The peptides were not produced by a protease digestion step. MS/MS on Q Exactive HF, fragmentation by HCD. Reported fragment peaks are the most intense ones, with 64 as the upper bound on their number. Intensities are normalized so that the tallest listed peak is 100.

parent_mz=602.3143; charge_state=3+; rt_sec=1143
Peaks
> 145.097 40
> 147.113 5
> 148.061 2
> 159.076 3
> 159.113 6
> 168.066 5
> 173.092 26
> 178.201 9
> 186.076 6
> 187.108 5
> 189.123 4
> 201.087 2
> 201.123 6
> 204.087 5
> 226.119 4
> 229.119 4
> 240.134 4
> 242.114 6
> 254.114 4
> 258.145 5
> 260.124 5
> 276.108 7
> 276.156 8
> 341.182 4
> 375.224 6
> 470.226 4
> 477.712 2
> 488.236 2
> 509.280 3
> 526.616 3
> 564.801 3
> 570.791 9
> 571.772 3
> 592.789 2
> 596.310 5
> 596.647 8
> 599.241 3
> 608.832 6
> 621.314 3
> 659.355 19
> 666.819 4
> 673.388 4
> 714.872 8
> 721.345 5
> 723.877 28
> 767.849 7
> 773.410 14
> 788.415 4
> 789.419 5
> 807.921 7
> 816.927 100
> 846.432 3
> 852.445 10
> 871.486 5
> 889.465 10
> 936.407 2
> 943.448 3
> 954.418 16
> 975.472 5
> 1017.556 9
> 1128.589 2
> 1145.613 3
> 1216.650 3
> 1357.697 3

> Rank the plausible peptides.
TASVETAQKTDNALVEK [secure, 99%]

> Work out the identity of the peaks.
147.113 [y1]; 276.156 [y2]; 375.224 [y3]; 673.388 [y6]; 788.415 [y7]; 889.465 [y8]; 1017.556 [y9]; 509.280 [y9^2]; 1145.613 [y10]; 1216.650 [y11]; 608.832 [y11^2]; 659.355 [y12^2]; 723.877 [y13^2]; 773.410 [y14^2]; 816.927 [y15^2]; 852.445 [y16^2]; 173.092 [b2]; 260.124 [b3]; 488.236 [b5]; 258.145 [y2-18]; 1128.589 [y10-17]; 564.801 [y10-17^2]; 714.872 [y13-18^2]; 807.921 [y15-18^2]; 242.114 [b3-18]; 341.182 [b4-18]; 470.226 [b5-18]; 145.097 [a2]; 596.310 [p-18^3]; 159.076 [internal AS]; 159.113 [internal SV-28]; 187.108 [internal SV]; 201.123 [internal VE-28]; 229.119 [internal VE]; 596.647 [p-18^3 isotope]